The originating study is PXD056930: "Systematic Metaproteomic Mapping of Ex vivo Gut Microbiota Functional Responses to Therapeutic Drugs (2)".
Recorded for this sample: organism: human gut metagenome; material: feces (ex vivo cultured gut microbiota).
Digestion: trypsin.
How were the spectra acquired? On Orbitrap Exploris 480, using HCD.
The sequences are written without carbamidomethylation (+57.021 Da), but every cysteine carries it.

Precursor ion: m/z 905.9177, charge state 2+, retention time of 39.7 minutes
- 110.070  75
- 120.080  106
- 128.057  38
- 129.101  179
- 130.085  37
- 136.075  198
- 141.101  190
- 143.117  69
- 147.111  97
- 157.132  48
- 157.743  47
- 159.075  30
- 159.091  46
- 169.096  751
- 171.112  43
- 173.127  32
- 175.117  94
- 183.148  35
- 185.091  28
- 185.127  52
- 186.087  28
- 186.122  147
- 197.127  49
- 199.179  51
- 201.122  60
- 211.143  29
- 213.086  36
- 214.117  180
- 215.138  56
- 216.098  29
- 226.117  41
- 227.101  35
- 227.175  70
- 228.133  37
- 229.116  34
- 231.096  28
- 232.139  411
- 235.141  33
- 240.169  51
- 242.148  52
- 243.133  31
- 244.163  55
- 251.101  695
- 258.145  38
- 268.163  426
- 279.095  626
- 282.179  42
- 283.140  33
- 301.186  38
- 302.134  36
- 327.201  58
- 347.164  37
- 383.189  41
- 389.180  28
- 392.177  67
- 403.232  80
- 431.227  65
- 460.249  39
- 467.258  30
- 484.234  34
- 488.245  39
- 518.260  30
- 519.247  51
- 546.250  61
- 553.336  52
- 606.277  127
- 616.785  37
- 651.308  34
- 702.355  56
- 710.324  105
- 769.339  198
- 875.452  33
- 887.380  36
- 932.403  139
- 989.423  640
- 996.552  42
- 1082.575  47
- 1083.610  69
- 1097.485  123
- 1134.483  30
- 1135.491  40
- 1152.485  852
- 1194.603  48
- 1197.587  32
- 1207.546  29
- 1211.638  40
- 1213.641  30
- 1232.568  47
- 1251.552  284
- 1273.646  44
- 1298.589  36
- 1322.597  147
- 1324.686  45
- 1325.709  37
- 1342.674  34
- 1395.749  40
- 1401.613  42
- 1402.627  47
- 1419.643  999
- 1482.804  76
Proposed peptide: DYIPAVYGYYSTADGR
Chance of being right: 99%
Close rivals: nothing close
Chemical formula: C83H115N19O27
Monoisotopic mass: 1809.8210 Da
Precursor error: -0.1 ppm
Share of listed intensity explained: 68%
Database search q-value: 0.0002
Observed mass: 1809.821 Da
Order taken from the database: D1-Y2, T12-A13
Matched peaks:
y1 175.12
y2 232.14
y3 347.16
y5 519.25
y6 606.28
y7 769.34
y8 932.40
y9 989.42
y10 1152.49
y11 1251.55
y12 1322.60
y13 1419.64
y13^2+ 710.32
b2 279.10
b3 392.18
y10-H2O 1134.48
a2 251.10
internal-PA-CO 141.10
internal-AV-CO 143.12
internal-PA 169.10
internal-AV 171.11
internal-IP-CO 183.15
internal-IP 211.14
internal-PAV 268.16
internal-IPA 282.18
internal-PAVY 431.23
internal-PAVYG 488.25
internal-PAVYGY 651.31
Imm-Y 136.08
y10-H2O iso1 1135.49